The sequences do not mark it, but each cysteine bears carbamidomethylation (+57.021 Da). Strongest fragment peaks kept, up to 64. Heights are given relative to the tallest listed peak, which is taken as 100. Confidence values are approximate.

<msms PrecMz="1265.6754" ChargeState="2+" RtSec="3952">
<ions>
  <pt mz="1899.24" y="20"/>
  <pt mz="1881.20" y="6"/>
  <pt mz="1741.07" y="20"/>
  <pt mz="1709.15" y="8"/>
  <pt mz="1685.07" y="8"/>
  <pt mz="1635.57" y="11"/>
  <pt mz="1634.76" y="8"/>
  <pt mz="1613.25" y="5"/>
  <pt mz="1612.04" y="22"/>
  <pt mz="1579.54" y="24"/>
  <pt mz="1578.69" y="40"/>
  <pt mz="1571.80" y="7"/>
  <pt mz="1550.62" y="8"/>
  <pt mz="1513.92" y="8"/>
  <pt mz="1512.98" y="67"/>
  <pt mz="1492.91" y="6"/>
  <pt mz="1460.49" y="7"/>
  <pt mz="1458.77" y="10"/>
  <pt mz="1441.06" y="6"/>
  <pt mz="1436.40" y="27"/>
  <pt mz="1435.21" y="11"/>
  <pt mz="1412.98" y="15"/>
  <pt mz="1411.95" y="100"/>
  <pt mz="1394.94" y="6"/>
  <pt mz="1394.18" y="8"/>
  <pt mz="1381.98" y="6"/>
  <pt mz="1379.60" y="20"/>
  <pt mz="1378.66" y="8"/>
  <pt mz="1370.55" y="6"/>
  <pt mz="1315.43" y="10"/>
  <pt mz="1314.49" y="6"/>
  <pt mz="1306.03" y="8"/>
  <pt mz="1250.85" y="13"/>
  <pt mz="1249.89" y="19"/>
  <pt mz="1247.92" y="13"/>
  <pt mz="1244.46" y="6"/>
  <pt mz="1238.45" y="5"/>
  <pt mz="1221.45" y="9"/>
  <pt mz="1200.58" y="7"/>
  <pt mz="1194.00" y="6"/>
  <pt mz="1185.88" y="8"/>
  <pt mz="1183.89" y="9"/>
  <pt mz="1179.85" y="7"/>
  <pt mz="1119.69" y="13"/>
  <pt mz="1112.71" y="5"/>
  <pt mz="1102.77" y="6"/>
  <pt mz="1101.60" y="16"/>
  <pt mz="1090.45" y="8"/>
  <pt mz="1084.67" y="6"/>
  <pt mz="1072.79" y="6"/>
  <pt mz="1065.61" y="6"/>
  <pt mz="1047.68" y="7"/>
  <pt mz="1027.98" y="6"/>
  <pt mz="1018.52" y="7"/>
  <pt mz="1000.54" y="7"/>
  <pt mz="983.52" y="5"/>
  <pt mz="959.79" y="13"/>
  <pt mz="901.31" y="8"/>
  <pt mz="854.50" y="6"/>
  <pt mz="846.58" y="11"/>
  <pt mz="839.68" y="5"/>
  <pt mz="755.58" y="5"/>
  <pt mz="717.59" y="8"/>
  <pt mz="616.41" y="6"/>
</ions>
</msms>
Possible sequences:
1. LNGFAEGTEVTPELLLETGVISKL | 0.99
PTMs: none; Molecular formula: C114H188N26O38; Intensity explained: 49%; Bond coverage: 11 of 23; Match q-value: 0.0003; Peptide ends: one end was not made by the enzyme
Peak identities: 616.41: y6, 717.59: y7, 846.58: y8, 959.79: y9, 1000.54: b10-H2O, 1018.52: b10, 1072.79: y10, 1101.60: b11-H2O, 1102.77: b11-H2O isotope, 1119.69: b11, 1185.88: y11, 1411.95: y13, 1412.98: y13 isotope, 1458.77: b14, 1512.98: y14, 1513.92: y14 isotope, 1571.80: b15, 1612.04: y15, 1685.07: b16, 1741.07: y16, 1881.20: y18-H2O, 1899.24: y18

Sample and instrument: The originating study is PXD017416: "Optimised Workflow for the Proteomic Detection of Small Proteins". Taxon: Bacillus subtilis subsp. subtilis str. 168. Conditions of this sample: strain: 168 trp+; material: cells (intracellular proteins); extract: Arg-C digest; method: LTQ Orbitrap Elite, CID. Fragmentation used: CID. Fragment masses are of low resolution, good to about 0.5 m/z.